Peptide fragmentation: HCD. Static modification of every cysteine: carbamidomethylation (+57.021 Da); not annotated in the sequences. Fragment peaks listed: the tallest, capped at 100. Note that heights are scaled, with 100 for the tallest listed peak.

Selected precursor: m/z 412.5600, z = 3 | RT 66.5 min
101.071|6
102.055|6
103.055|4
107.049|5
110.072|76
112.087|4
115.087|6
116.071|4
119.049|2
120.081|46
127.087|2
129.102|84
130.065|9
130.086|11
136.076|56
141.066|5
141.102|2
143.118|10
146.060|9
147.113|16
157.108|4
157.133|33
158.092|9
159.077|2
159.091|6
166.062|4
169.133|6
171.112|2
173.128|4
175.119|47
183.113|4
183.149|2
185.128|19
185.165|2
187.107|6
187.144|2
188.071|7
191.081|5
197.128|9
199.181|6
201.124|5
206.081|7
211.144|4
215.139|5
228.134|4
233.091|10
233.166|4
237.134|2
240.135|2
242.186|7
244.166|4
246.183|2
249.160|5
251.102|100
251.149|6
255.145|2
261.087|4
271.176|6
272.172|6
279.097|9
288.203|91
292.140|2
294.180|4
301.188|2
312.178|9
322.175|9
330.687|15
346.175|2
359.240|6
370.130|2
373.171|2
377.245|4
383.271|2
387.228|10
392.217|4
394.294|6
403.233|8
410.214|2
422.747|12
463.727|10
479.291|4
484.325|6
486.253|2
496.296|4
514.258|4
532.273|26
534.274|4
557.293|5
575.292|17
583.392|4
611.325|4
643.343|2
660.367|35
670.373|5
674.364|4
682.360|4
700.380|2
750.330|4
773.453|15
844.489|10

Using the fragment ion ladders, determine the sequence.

With a charge of 3+, the precursor at m/z 412.5600 amounts to 1234.658 Da as a neutral molecule.

The y ions, taken from the C-terminus, build up from water plus a proton (19.018):
y1 175.119: +156.101 = R
y2 288.203: +113.084 = L/I
y3 403.233: +115.030 = D
y4 532.273: +129.040 = E
y5 660.367: +128.094 = K
y6 773.453: +113.086 = L/I
y7 844.489: +71.036 = A
How far from the last y ion to MH+? 391.18 = unidentified residues

What the steps support is [gap 391.18]ALKEDLR; they leave the rest open. Read L as L or I.

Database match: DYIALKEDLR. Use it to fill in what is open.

DYI accounts for the 391.18 gap (calc. 391.174).
Calculated mass 1234.656 Da; observed 1234.658 Da.

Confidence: 99%
Identified fragments:
* 102.055 = imm. E
* 112.087 = imm. R-17
* 136.076 = imm. Y
* 157.108 = y1-18
* 157.133 = IA-28 internal
* 158.092 = y1-17
* 175.119 = y1
* 185.128 = IA internal
* 242.186 = LK internal
* 251.102 = a2
* 261.087 = b2-18
* 271.176 = y2-17
* 279.097 = b2
* 288.203 = y2
* 322.175 = y5-17(2+)
* 330.687 = y5(2+)
* 373.171 = KED internal
* 387.228 = y6(2+)
* 403.233 = y3
* 422.747 = y7(2+)
* 479.291 = y8(2+)
* 486.253 = LKED internal
* 514.258 = y4-18
* 532.273 = y4
* 643.343 = y5-17
* 660.367 = y5
* 773.453 = y6
* 844.489 = y7